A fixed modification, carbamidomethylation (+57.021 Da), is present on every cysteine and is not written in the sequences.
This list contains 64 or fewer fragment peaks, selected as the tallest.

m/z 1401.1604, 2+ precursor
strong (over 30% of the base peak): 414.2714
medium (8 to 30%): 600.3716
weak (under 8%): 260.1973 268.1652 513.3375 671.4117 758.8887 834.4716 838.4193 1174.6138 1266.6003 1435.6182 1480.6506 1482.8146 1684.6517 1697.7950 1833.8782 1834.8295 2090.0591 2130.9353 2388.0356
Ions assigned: 260.1973: y2, 268.1652: PGL internal, 414.2714: y4, 513.3375: y5, 600.3716: y6, 671.4117: y7, 834.4716: y8, 1174.6138: y11, 1266.6003: y25^2, 1480.6506: b16, 1833.8782: y16, 2130.9353: b21, 2388.0356: b24
Proposed peptide: GPN[+0.9840]GASAGVGAQHSQCFGPWYASVPGLK - 0.85
Modifications: deamidation on N3; Calculated monoisotopic mass: 2800.3027 Da; Backbone bonds with an ion: 10 of 27; Organism: Leishmania tarentolae

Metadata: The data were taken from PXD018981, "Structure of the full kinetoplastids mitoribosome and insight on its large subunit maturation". The study's record names Leishmania tarentolae and Trypanosoma cruzi cruzi. The proteins underwent trypsin digestion. MS/MS acquired on Q Exactive.